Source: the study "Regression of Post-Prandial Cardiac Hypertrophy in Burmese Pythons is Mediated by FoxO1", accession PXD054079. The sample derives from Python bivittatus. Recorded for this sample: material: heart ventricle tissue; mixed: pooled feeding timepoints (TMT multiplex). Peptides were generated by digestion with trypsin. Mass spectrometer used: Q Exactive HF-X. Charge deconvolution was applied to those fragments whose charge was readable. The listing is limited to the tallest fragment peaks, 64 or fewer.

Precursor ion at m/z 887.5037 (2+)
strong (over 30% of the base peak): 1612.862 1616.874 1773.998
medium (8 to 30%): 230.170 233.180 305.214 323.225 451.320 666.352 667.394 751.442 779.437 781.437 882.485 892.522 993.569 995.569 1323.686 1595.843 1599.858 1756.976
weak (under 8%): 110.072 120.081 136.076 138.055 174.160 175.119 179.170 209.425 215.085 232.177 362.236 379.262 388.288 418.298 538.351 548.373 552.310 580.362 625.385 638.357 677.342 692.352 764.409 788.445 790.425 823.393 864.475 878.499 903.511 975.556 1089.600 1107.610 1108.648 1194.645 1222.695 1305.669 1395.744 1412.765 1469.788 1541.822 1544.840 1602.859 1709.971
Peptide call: (+304.21)-GW(+3.99)NILTNSEK(+304.21)
Estimated probability: 0.90
Chemical formula: C66[13C]14H130N16[15N]4O24
Share of listed intensity explained: 58%
Cleavages seen: 9 of 9
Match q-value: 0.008
Organism: Python bivittatus
Observed mass: 1772.993 Da
Order taken from the database: none
Fragment ions: 1773.998: parent | 779.437: b4 | 451.320: y1 | 882.485: y5 | 666.352: b3 | 995.569: y6 | 892.522: b5 | 305.214: cleaved tag | 781.437: y4 | 751.442: a4 | 667.394: y3 | 993.569: b6 | 1323.686: b9 | 552.310: b2 | 362.236: b1 | 580.362: y2 | 1107.610: b7 | 878.499: parent-H2O²⁺ | 1222.695: y8 | 1108.648: y7 | 1305.669: b9-H2O | 638.357: a3 | 1194.645: b8 | 1412.765: y9 | 1395.744: y9-NH3 | 764.409: y4-NH3 | 1089.600: b7-H2O | 864.475: y5-H2O | 975.556: b6-H2O